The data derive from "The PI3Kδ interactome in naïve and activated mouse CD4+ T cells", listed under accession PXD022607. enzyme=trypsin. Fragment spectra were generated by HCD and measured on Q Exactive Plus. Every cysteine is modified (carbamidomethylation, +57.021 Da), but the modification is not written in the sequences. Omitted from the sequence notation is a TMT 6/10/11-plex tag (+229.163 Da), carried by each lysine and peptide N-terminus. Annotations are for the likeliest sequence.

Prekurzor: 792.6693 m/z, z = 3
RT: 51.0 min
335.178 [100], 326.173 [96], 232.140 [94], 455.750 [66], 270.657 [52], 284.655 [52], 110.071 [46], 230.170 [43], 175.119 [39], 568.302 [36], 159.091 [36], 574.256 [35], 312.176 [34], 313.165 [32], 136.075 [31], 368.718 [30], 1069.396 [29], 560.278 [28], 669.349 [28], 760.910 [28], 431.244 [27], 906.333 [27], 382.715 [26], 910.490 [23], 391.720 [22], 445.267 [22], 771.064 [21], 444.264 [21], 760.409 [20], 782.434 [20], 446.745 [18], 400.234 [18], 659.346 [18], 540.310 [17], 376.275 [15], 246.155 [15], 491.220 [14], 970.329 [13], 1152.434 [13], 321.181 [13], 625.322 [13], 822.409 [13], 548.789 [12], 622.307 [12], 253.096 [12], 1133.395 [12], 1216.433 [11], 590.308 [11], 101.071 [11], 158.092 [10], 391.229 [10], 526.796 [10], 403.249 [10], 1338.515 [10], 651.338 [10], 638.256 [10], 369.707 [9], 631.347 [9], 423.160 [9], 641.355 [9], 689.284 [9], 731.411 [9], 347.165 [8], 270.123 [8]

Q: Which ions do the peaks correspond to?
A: {"y1 +R": 175.119, "y2 +G": 232.140, "y3 +D": 347.165, "y5 +GS": 491.220, "y6 +M(ox)": 638.256, "y9 +GCD": 970.329, "y10 +Y": 1133.395, "b3 +GGS": 431.244, "b4 +H": 568.302, "b4++": 284.655, "b5 +T": 669.349, "b5++": 335.178, "b6 +L": 782.434, "b6++": 391.720, "b7 +Q": 910.490, "b7++": 455.750, "b8++ +W": 548.789, "b9++ +M(ox)": 622.307, "y1-NH3": 158.092, "y6-CH4SO": 574.256, "y7-CH4SO": 689.284, "y9-CH4SO": 906.333, "y10-CH4SO": 1069.396, "y11-CH4SO": 1216.433, "b5-H2O": 651.338, "b5-H2O++": 326.173, "b6-H2O++": 382.715, "b7-H2O++": 446.745, "a3": 403.249, "a4": 540.310, "a5": 641.355, "immonium Q": 101.071, "immonium H": 110.071, "immonium Y": 136.075, "immonium W": 159.091, "whole tag": 230.170}

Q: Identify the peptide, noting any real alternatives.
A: GGSHTLQWM(ox)YGCDM(ox)GSDGR [99%]

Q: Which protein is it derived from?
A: H-2 class I histocompatibility antigen, Q7 alpha chain (H2-Q7, P14429), residues 111 to 129; number of other genes with the same peptide: 3.

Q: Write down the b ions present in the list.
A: b3, b4, b5, b6, b7, b8 and b9.

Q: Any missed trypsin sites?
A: Missed cleavages: none.